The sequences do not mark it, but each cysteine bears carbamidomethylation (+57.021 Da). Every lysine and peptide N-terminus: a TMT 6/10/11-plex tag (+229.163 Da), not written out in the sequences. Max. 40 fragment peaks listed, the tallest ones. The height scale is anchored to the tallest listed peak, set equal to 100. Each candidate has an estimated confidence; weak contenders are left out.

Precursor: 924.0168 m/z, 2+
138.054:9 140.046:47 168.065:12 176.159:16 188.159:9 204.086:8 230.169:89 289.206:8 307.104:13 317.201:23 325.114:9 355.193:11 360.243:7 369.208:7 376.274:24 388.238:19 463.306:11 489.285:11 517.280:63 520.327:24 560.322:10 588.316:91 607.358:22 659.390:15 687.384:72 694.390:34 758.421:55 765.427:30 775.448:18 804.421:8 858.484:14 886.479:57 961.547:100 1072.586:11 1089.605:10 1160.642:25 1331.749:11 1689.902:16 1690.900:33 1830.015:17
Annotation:
y1 +K: 376.27
y2 +S: 463.31
y3 +G: 520.33
y4 +S: 607.36
y5 +S: 694.39
y6 +A: 765.43
y8 +PV: 961.55
y9 +Q: 1089.61
y10 +A: 1160.64
b1 +S: 317.20
b2 +A: 388.24
b3 +E: 517.28
b4 +A: 588.32
b5 +V: 687.38
b6 +A: 758.42
b7 +Q: 886.48
y9-NH3: 1072.59
a1: 289.21
a2: 360.24
a3: 489.29
a4: 560.32
a5: 659.39
a7: 858.48
int PVAS: 355.19
whole tag: 230.17
Possible sequences:
1. SAEAVAQPVASSGSK	99%
Modified residues: only the fixed ones; Theoretical neutral mass: 1846.0202 Da; Bonds covered: 13 of 14; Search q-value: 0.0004; Protein match: Glycylpeptide N-tetradecanoyltransferase (NEMVEDRAFT_v1g172911, A7SPM6); Residues: 37-51; Protein's organism: Nematostella vectensis; Precursor neutral mass: 1846.019 Da; Order not fixed by the main ion series: P8-V9

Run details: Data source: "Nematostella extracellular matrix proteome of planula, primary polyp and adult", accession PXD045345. Species of origin: Nematostella vectensis. For digestion, trypsin was used. MS used: Q Exactive.